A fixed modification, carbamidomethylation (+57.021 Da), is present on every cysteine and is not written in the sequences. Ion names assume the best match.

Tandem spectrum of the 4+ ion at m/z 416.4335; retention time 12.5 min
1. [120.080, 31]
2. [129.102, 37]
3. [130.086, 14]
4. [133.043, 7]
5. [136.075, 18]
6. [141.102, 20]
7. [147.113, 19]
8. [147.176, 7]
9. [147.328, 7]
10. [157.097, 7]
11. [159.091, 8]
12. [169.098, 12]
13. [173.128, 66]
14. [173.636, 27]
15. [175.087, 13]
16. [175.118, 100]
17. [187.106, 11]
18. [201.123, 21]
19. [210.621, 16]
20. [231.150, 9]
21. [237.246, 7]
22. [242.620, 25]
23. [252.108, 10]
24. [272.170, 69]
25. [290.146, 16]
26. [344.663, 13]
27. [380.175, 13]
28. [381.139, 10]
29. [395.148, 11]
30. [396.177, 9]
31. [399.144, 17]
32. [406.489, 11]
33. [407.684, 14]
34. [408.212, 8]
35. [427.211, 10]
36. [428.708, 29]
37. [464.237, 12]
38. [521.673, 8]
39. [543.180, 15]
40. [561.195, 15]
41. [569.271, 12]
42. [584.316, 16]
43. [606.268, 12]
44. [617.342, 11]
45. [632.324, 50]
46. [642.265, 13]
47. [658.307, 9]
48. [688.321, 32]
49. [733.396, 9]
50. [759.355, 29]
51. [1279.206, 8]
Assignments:
y1 +R 175.118
y2 +D 290.146
y3 +H 427.211
y6 +GGF 688.321
y6++ 344.663
y7 +A 759.355
y7++ 380.175
y8++ +P 428.708
b6-H2O 642.265
b7-H2O++ 395.148
immonium F 120.080
immonium Y 136.075
Best hit: SNHYGTM[Oxidation]PAGGFHDR
Reliability: 90%
PTMs: oxidation on M7; Elemental formula: C70H99N23O23S; Theoretical neutral mass: 1661.7005 Da; Precursor mass error: +2.6 ppm; Bond coverage: 6 of 14; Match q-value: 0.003; Protein's organism: Caenorhabditis elegans; Order not fixed by the main ion series: S1-M7, G10-F12

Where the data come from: Derived from Caenorhabditis elegans. The sample: material: embryos; treatment: heat stress (26 °C); extract: GFP-Trap immunoprecipitation. Proteolysis: trypsin. Instrument used: Orbitrap Exploris 480. Fragmentation used: HCD.